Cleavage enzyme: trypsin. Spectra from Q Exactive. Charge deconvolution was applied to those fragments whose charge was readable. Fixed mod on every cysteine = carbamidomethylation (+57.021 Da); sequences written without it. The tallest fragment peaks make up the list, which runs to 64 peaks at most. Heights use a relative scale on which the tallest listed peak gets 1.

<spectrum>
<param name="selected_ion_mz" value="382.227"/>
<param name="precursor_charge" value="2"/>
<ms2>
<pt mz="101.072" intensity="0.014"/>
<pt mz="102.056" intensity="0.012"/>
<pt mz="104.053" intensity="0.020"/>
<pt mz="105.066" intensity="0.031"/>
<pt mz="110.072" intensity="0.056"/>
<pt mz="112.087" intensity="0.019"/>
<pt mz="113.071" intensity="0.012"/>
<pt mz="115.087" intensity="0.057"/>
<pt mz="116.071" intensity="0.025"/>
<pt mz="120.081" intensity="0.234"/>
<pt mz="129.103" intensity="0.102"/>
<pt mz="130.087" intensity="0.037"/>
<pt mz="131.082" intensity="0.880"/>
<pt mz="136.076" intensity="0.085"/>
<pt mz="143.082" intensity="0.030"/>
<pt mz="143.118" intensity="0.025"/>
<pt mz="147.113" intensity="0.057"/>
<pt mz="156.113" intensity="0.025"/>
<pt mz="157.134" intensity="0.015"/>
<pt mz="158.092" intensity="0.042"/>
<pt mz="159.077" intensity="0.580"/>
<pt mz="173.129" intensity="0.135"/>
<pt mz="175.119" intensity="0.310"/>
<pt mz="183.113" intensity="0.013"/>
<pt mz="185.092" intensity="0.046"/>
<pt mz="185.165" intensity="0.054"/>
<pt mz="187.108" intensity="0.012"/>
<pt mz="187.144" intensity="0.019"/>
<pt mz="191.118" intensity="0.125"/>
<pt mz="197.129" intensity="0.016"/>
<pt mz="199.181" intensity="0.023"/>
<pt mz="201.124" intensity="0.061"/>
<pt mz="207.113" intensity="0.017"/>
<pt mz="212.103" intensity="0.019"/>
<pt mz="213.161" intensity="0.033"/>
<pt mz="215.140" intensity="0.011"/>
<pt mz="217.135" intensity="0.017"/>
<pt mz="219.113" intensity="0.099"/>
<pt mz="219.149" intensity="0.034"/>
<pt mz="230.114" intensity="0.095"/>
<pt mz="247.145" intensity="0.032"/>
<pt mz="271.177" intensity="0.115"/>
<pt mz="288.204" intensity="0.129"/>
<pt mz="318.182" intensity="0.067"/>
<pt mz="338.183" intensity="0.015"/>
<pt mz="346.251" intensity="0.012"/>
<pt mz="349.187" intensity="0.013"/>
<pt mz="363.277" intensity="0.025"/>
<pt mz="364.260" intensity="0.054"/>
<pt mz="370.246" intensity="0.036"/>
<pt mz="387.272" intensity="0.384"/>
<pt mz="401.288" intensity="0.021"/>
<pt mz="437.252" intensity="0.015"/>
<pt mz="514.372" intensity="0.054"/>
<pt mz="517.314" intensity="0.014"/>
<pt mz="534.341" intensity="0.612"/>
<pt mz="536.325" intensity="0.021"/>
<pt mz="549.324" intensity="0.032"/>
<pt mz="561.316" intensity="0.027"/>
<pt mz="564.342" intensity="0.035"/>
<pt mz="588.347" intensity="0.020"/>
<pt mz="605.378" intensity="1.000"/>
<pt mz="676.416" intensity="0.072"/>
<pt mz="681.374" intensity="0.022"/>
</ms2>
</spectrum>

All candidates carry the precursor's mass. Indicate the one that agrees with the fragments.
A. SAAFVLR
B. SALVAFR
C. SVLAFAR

A: SAAFVLR. Matched b and y ion counts: 8 for A, 4 for B and 3 for C.

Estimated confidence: 0.99
Interpreted peaks: y5 (605.378), a2 (131.082), y4 (534.341), b2 (159.077), y3 (387.272), y1 (175.119), imm(F) (120.081), y2 (288.204), int AF-CO (191.118), y2-NH3 (271.177), int AF (219.113), b3 (230.114), y6 (676.416), int AFV (318.182), int AA-CO (115.087), int VL-CO (185.165), y1-NH3 (158.092), y3-NH3 (370.246), int FV-CO (219.149), int VL (213.161), int FV (247.145), int AA (143.082), y5-NH3 (588.347), imm(R-NH3) (112.087), b3-H2O (212.103), y4-NH3 (517.314)